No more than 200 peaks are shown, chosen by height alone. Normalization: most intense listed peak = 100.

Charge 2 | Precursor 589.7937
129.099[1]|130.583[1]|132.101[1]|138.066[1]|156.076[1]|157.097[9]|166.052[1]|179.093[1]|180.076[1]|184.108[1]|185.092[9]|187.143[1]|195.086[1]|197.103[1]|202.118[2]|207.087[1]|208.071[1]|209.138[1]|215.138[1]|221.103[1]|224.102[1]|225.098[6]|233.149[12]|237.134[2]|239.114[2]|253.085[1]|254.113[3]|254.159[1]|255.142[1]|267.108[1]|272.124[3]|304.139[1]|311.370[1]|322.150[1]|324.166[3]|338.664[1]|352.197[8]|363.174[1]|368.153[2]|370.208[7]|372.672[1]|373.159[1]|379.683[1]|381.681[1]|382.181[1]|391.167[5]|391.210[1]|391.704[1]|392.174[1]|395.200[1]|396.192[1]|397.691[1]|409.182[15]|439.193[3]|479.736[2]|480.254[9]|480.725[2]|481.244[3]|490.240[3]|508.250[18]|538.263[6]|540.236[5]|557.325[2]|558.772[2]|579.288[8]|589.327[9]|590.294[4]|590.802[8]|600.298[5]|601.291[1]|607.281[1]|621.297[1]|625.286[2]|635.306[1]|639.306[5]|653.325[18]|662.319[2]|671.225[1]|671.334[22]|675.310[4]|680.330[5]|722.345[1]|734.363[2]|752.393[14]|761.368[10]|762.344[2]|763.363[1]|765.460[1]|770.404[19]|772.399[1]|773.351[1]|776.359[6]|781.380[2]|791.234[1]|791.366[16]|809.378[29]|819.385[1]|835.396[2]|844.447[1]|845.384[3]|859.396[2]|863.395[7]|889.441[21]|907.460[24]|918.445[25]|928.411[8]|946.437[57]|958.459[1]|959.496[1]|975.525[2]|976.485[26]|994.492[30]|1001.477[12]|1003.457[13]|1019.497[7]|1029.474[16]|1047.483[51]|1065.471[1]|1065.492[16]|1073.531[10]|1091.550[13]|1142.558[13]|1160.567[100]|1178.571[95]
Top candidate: SPSHVATEHTL, almost certain
PTMs: none | Formula: C50H79N15O18 | Calculated mass: 1177.5728 Da | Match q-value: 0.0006 | Protein: Kinesin-like protein KIF24 (KIF24, Q5T7B8) | Organism: Homo sapiens
Fragment annotation:
132.101	y1
233.149	y2
370.208	y3
600.298	y5
671.334	y6
770.404	y7
907.460	y8
994.492	y9
1091.550	y10
185.092	b2
272.124	b3
409.182	b4
508.250	b5
579.288	b6
680.330	b7
809.378	b8
946.437	b9
1047.483	b10
215.138	y2-H2O
352.197	y3-H2O
481.244	y4-H2O
653.325	y6-H2O
752.393	y7-H2O
976.485	y9-H2O
1073.531	y10-H2O
254.113	b3-H2O
490.240	b5-H2O
662.319	b7-H2O
791.366	b8-H2O
1029.474	b10-H2O
157.097	a2
480.254	a5
781.380	a8
918.445	a9
1178.571	p
197.103	int. SH-CO
207.087	int. SH-H2O
209.138	int. HV-CO
221.103	int. HT-H2O
225.098	int. SH
237.134	int. HV
239.114	int. HT
267.108	int. EH
304.139	int. PSH-H2O
322.150	int. PSH
324.166	int. SHV
368.153	int. TEH
395.200	int. SHVA
439.193	int. ATEH

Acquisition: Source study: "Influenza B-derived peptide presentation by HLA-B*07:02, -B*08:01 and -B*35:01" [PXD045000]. organism=Homo sapiens. Sample details: strain: C1R.B*07:02; material: B-lymphoblastoid cells; genotype: transfected with HLA-B*07:02; treatment: uninfected; extract: HLA class I peptides immunopurified with W6/32 antibody; fraction: pool 8. Digestion: none; peptides measured without protease treatment. The experiment used Q Exactive as its mass spectrometer.